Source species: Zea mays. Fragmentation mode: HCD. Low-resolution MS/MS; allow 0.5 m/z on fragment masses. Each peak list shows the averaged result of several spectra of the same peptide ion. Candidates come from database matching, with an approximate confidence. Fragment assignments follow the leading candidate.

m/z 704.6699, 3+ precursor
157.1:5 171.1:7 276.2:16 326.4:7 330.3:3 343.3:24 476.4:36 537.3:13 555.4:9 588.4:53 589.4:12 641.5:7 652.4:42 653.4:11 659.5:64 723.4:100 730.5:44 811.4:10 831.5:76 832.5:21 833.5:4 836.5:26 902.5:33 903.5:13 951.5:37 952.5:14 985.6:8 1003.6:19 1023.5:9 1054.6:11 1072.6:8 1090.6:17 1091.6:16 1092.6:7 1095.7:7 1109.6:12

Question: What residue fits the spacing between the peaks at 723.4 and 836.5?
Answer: The residue matching the gap of 113.1 is leucine or isoleucine (L/I), residue mass 113.1.

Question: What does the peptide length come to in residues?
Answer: It contains 23 residues.

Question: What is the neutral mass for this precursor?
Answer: The value is 2110.988 Da, the product of (m/z − 1.00728) and 3.

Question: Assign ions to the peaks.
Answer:
y3: 343.3
y6: 588.4
y7: 659.5
y7 2+: 330.3
y8: 730.5
y9: 831.5
y10: 902.5
y11: 1003.6
y12: 1090.6
b6: 537.3
b7: 652.4
b8: 723.4
b9: 836.5
b10: 951.5
b10 2+: 476.4
b12: 1109.6
b12 2+: 555.4
y1-H2O: 157.1
y11-H2O: 985.6
y12-H2O: 1072.6
y6 M+1: 589.4
b7 M+1: 653.4
y9 M+1: 832.5
y10 M+1: 903.5

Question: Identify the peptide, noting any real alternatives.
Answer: {"HAAAADDALDASTATAASSAAPR": 0.99}

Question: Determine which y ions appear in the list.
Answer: y3, y6, y7, y8, y9, y10, y11 and y12.

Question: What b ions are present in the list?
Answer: b6, b7, b8, b9, b10 and b12.

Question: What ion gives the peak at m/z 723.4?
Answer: The peak at m/z 723.4 comes from b8, that is, the first 8 residues (HAAAADDA), charge 1+.